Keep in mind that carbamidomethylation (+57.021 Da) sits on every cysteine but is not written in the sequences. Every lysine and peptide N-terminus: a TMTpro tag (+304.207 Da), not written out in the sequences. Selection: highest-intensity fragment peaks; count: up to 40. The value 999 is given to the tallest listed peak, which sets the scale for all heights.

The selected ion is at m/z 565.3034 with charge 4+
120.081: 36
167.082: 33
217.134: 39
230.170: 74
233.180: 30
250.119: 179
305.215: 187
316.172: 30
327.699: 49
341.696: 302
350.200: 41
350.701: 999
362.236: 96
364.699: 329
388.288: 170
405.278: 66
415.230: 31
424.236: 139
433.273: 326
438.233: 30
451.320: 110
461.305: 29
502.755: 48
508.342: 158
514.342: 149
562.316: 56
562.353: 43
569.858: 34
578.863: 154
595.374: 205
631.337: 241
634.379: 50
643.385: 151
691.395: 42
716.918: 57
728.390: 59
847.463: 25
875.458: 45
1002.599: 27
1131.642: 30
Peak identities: 451.320 y1 | 508.342 y2 | 595.374 y3 | 514.342 y4²⁺ | 578.863 y5²⁺ | 643.385 y6²⁺ | 716.918 y7²⁺ | 362.236 b1 | 433.273 b2 | 562.316 b3 | 569.858 y5-H2O²⁺ | 634.379 y6-H2O²⁺ | 631.337 b4-H3PO4 | 728.390 b5-H3PO4 | 875.458 b6-H3PO4 | 405.278 a2 | 562.353 internal EK | 691.395 internal EEK | 120.081 imm(F) | 305.215 tag ion
ID: GAES[Phospho]PFEEKSGK (99%)
Mods: phosphorylation on S4 | Chemical formula: C78[13C]21H160N17[15N]6O33P | Source protein: Microtubule-associated protein 1B (MAP1B, P46821) | Residues: 1424-1435 | Order not fixed by the main ion series: S4-P5

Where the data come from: Species sampled: Homo sapiens. Conditions of this sample: material: cortical organoids. Protease for the digest: trypsin. Instrument used: Orbitrap Fusion Lumos. Fragmentation used: HCD.